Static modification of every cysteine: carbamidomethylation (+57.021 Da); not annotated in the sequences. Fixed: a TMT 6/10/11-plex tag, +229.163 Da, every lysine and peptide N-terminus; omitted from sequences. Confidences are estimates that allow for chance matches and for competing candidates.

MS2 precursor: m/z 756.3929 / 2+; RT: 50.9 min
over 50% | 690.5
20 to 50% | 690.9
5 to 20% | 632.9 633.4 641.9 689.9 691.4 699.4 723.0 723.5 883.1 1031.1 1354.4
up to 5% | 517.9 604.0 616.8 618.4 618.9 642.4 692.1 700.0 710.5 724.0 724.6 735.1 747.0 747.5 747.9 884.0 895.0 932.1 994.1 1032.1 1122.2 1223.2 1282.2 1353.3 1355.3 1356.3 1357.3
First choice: CQVCMKN[+0.9840]L (probable, 95%)
Calculated mass: 1510.7712 Da
Share of listed intensity explained: 42%
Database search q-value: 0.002
Organism: Homo sapiens
Peak identities: 690.5 (b7++); 632.9 (b6++); 895.0 (y5); 616.8 (b3); 517.9 (b2); 994.1 (y6); 735.1 (y4); 604.0 (y3); 1122.2 (y7)

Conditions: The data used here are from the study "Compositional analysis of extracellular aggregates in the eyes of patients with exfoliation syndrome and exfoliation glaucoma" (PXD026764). This one is from Homo sapiens. The proteins were cleaved with trypsin. The peptide ions were fragmented by CID; the mass spectrometer was Orbitrap Fusion. Fragment masses are of low resolution, good to about 0.5 m/z.